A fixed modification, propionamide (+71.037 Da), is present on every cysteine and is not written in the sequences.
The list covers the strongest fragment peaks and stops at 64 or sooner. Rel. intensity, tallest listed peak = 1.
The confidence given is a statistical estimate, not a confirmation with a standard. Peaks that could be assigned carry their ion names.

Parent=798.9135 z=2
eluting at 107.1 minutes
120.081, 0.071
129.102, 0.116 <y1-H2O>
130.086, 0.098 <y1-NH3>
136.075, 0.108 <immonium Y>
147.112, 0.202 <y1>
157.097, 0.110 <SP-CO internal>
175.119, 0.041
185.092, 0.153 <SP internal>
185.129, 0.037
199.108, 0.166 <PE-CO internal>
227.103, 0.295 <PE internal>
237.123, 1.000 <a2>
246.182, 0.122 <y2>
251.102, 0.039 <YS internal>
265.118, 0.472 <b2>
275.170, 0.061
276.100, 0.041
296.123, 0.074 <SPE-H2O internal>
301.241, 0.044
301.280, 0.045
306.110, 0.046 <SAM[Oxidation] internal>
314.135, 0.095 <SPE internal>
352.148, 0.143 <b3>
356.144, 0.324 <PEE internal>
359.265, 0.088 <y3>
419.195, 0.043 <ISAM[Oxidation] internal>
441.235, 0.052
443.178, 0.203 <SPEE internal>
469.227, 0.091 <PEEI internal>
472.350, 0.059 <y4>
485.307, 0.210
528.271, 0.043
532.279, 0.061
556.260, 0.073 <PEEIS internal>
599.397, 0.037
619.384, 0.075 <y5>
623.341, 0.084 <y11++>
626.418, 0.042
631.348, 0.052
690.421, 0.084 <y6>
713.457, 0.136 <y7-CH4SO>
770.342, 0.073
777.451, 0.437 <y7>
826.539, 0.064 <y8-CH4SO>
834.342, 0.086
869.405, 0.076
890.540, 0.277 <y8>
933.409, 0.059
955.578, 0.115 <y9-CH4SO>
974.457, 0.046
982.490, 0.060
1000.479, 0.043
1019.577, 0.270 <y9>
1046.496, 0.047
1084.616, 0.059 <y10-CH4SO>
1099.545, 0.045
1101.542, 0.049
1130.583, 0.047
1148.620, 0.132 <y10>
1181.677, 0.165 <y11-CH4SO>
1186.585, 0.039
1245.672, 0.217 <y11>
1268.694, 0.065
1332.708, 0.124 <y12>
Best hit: TYSPEEISAM[Oxidation]ILVK (99%)
Monoisotopic mass: 1595.8117 Da
Precursor error: +0.5 ppm
Share of listed intensity explained: 80%
Backbone bonds with an ion: 12 of 13
From protein: Uncharacterized protein (PANT1444_LOCUS8548, A0A7S0EII7)
Residues: 154-167

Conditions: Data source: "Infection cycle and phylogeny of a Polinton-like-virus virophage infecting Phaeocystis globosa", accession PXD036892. The protease used was trypsin. Frag. method: HCD.